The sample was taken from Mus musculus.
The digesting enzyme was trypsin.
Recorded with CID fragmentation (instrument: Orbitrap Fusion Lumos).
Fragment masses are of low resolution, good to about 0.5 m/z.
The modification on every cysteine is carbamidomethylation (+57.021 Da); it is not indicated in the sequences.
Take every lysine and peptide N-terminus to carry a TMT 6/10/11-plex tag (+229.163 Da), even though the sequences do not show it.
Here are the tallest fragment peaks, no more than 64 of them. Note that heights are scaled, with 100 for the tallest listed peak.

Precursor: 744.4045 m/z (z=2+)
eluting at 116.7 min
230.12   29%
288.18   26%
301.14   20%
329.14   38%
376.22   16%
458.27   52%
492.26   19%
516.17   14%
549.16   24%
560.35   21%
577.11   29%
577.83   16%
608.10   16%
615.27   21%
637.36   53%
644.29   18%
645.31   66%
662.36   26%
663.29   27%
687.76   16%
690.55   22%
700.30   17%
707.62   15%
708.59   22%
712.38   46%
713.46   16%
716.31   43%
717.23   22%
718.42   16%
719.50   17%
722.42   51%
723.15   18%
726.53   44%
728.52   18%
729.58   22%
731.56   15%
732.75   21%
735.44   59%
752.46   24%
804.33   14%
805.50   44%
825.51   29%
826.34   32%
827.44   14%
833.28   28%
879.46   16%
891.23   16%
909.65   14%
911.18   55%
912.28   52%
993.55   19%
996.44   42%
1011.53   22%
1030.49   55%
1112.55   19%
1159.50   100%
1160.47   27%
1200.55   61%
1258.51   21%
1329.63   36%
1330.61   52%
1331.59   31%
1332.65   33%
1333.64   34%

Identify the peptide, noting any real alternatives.
VYGLYSVTNSR
Confidence: very strong, 99%

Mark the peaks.
| m/z | ion |
|---|---|
| 376.22 | y3 |
| 663.29 | y6 |
| 826.34 | y7 |
| 996.44 | y9 |
| 1159.50 | y10 |
| 329.14 | b1 |
| 492.26 | b2 |
| 549.16 | b3 |
| 662.36 | b4 |
| 825.51 | b5 |
| 1011.53 | b7 |
| 1112.55 | b8 |
| 644.29 | b4-H2O |
| 993.55 | b7-H2O |
| 301.14 | a1 |
| 735.44 | p-H2O++ |
| 827.44 | y7 M+1 |
| 1160.47 | y10 M+1 |

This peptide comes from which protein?
Tyrosine-protein phosphatase non-receptor type 6 (Ptpn6, P29351), residues 373 to 383.